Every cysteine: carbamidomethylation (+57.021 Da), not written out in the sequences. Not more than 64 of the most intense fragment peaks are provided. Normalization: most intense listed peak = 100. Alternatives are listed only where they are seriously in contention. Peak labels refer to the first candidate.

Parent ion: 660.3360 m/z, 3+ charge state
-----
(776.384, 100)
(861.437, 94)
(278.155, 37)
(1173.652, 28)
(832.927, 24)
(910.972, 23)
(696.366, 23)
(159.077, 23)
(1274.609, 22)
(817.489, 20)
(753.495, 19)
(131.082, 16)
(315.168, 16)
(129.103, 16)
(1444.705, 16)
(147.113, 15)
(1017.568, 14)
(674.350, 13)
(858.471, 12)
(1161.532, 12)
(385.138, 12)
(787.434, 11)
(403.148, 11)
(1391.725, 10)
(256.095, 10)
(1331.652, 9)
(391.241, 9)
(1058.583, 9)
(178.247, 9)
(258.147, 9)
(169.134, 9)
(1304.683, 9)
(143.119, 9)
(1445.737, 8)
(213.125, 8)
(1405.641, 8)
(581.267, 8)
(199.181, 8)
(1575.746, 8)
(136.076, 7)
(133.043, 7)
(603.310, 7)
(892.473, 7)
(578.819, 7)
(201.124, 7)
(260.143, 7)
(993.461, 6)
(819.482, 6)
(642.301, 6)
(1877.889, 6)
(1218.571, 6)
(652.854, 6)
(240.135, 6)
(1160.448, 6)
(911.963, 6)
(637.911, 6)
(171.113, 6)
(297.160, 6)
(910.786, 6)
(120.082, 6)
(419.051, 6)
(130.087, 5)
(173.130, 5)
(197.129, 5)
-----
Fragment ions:
* 147.113 = y1
* 278.155 = y2
* 391.241 = y3
* 1017.568 = y8
* 1173.652 = y10
* 1304.683 = y11
* 652.854 = y11^2+
* 1391.725 = y12
* 696.366 = y12^2+
* 776.384 = y13^2+
* 832.927 = y14^2+
* 861.437 = y15^2+
* 910.972 = y16^2+
* 159.077 = b2
* 258.147 = b3
* 315.168 = b4
* 129.103 = y1-H2O
* 130.087 = y1-NH3
* 260.143 = y2-H2O
* 578.819 = y10-NH3^2+
* 240.135 = b3-H2O
* 297.160 = b4-H2O
* 131.082 = a2
* 143.119 = int AV-CO
* 171.113 = int AV
* 133.043 = C(cam) immonium
Top candidate: SAVGICSMGVMRPELIMK
P(correct): 99%
Calculated monoisotopic mass: 1977.9872 Da | Precursor error: -0.5 ppm | Bonds covered: 11 of 17 | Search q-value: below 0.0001 | Neutral mass: 1977.986 Da

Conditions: Species of origin: Caenorhabditis elegans. Recorded for this sample: material: whole body; genotype: wild type; treatment: Pseudomonas lurida MYb11; time: 12 h post L4 (young adult); medium: peptone-free medium plates. The digestion used trypsin. Acquisition details: instrument Orbitrap Fusion Lumos, fragmentation HCD.